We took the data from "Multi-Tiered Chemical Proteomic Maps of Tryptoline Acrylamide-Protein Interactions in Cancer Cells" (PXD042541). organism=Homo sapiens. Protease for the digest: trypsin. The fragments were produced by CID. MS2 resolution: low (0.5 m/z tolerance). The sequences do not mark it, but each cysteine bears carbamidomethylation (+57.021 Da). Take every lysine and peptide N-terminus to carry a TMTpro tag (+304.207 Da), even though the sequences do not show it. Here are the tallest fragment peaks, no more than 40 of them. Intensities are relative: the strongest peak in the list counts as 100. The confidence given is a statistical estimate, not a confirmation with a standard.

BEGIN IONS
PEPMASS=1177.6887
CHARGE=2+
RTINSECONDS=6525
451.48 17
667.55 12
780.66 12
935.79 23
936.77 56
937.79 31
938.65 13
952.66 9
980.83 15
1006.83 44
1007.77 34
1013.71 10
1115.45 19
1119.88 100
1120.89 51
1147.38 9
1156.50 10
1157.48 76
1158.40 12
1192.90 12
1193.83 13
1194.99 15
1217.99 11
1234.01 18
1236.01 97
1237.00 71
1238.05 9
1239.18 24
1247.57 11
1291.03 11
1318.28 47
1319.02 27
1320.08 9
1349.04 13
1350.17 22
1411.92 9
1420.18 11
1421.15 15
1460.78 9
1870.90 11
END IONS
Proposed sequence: VTTSLEALPTGTVLTDK (probable)
Molecular formula: C92[13C]14H182N20[15N]4O34; Calculated mass: 2353.3601 Da; Mass error: +1.2 ppm; Cleavages seen: 7 of 16; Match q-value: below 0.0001; Source protein: Serine/threonine-protein kinase VRK3 (VRK3, Q8IV63); Position in protein: 145-161; Protein's organism: Homo sapiens; Neutral mass: 2353.363 Da
Explained peaks:
451.48: y1
667.55: y3
780.66: y4
935.79: b6
980.83: y6
1006.83: b7
1007.77: b7+i
1119.88: b8
1120.89: b8+i
1217.99: y9-H2O
1236.01: y9
1237.00: y9+i
1349.04: y10
1420.18: y11